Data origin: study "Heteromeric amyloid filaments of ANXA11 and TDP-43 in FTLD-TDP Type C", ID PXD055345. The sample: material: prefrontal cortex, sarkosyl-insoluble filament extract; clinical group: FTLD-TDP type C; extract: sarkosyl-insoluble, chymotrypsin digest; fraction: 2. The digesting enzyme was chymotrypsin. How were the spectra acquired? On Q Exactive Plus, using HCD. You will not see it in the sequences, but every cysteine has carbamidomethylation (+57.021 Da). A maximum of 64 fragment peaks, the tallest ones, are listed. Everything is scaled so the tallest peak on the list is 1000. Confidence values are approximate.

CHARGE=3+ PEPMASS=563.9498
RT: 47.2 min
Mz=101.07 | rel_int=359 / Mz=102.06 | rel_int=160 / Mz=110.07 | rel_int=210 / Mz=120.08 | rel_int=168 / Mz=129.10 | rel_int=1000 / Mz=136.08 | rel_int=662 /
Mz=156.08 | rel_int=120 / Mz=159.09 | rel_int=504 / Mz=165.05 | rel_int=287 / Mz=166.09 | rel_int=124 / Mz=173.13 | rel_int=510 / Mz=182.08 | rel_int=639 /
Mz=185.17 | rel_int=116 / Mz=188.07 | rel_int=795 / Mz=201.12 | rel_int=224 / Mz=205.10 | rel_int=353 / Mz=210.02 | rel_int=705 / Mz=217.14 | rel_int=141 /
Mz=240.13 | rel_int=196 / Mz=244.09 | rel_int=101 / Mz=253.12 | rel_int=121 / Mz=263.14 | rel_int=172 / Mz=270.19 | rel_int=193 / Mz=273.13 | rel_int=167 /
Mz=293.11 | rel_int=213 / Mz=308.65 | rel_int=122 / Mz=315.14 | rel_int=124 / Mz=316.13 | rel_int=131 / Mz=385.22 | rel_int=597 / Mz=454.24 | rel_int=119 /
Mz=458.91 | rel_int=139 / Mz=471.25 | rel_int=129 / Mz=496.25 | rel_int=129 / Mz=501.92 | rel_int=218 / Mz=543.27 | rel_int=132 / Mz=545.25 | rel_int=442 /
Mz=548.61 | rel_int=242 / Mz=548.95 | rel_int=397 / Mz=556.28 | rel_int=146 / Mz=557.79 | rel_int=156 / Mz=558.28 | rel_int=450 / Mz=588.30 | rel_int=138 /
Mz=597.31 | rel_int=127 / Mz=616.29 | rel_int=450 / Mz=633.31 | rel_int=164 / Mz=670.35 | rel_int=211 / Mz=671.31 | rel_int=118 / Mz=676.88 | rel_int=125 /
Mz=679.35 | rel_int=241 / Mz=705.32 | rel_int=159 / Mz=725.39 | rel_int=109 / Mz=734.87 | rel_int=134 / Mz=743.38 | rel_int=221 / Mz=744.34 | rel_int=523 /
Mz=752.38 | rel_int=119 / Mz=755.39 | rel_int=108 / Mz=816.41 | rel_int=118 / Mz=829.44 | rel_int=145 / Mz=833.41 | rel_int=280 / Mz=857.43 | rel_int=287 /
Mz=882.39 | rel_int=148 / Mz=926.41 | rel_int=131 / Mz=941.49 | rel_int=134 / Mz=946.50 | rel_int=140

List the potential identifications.
RLDCAQLKEKN[Deamidated]QW
P(correct): 95%

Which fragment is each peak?
101.07: imm. Q, 102.06: imm. E, 159.09: imm. W, 205.10: y1, 270.19: b2, 273.13: b4++, 308.65: b5++, 315.14: y2-H2O, 316.13: y2-NH3, 385.22: b3, 545.25: b4, 557.79: b9++, 558.28: p-NH3+++, 616.29: b5, 670.35: b11-H2O++, 679.35: b11++, 705.32: y5, 734.87: b12-NH3++, 743.38: b12++, 744.34: b6, 829.44: a7, 833.41: y6, 857.43: b7, 946.50: y7

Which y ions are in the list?
y1, y5, y6 and y7.